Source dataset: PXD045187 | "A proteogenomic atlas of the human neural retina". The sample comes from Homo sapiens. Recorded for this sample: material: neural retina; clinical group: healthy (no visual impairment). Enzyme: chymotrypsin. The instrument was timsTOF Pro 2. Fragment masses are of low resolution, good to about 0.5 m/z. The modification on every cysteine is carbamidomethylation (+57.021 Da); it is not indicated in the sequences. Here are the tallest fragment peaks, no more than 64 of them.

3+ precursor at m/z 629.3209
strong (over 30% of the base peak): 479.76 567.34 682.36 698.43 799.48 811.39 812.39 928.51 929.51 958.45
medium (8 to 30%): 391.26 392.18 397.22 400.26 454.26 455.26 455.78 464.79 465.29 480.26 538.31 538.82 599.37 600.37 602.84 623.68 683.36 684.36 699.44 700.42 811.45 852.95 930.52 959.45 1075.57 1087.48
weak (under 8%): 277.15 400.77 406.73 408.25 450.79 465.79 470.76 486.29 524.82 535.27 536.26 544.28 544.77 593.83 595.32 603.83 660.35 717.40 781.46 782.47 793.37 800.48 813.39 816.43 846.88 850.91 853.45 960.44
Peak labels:
ion	m/z
y6	682.36
y7	811.39
b8	928.51
b6	698.43
y8	958.45
b7	799.48
b8 13C	929.51
y8(2+)	479.76
y5	567.34
y4	454.26
y6 13C	683.36
b8(2+)	464.79
b6 13C	699.44
b9(2+)	538.31
y8 13C	959.45
b9	1075.57
b5	599.37
b7(2+)	400.26
b10(2+)	602.84
y9	1087.48
b8-18(2+)	455.78
b15(2+)	852.95
precursor-18(3+)	623.68
b7 13C	800.48
y8-18(2+)	470.76
y7-18	793.37
b11(2+)	660.35
y9-18(2+)	535.27
b10-18(2+)	593.83
y9(2+)	544.28
Proposed sequence: LTRVEVTEFEDIKSGY, firm, 99%
Molecular formula: C84H132N20O29 | Monoisotopic mass: 1884.9469 Da | Error: -3.2 ppm | Share of listed intensity explained: 74% | Protein match: Protein SET (SET, Q01105) | Residues: 120-135 | Organism: Homo sapiens | Residues whose order the peaks leave open: L1-E5, K13-G15